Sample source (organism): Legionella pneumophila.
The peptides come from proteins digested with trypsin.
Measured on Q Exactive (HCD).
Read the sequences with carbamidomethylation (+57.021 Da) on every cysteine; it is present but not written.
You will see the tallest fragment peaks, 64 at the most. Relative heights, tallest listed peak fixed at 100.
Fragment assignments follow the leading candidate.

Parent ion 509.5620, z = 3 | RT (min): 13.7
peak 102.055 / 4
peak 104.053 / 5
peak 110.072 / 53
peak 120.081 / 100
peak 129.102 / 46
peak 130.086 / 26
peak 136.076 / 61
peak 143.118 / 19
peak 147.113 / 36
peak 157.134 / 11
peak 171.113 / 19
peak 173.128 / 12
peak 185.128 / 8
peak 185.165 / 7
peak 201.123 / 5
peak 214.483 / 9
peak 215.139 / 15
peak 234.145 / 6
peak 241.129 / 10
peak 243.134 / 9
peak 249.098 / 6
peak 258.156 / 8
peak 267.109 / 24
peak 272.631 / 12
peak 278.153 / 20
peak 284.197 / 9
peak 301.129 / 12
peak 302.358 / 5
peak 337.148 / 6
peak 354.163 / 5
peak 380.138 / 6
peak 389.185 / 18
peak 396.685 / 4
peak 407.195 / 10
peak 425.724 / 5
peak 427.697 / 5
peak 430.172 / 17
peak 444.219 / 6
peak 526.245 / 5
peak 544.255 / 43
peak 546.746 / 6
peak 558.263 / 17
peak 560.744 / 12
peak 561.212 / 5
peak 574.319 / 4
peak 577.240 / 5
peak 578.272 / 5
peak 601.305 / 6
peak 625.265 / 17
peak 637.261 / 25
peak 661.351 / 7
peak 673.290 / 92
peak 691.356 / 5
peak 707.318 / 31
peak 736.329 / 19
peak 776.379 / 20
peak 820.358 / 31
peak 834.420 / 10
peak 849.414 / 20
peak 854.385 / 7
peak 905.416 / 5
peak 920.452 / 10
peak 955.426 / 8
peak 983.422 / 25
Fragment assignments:
- 147.113: y1 +K
- 278.153: y2 +M
- 407.195: y3 +E
- 544.255: y4 +H
- 272.631: y4²⁺
- 707.318: y5 +Y
- 354.163: y5²⁺
- 854.385: y6 +F
- 427.697: y6²⁺
- 258.156: b2 +TR
- 444.219: b4 +EG
- 558.263: b5 +N
- 673.290: b6 +D
- 337.148: b6²⁺
- 820.358: b7 +F
- 983.422: b8 +Y
- 560.744: b9²⁺ +H
- 625.265: b10²⁺ +E
- 129.102: y1-H2O
- 130.086: y1-NH3
- 389.185: y3-H2O
- 526.245: y4-H2O
- 241.129: b2-NH3
- 955.426: a8
- 249.098: internal HE-H2O
- 267.109: internal HE
- 301.129: internal YH
- 430.172: internal YHE
- 561.212: internal YHEM
- 577.240: internal FYHE
- 102.055: imm. E
- 104.053: imm. M
- 110.072: imm. H
- 120.081: imm. F
- 136.076: imm. Y
Suggested sequence: TREGNDFYHEMK
Chance of being right: 99%
Error: +1.4 ppm | Species: Legionella pneumophila | Observed mass: 1525.664 Da | Residues whose order the peaks leave open: T1-R2, E3-G4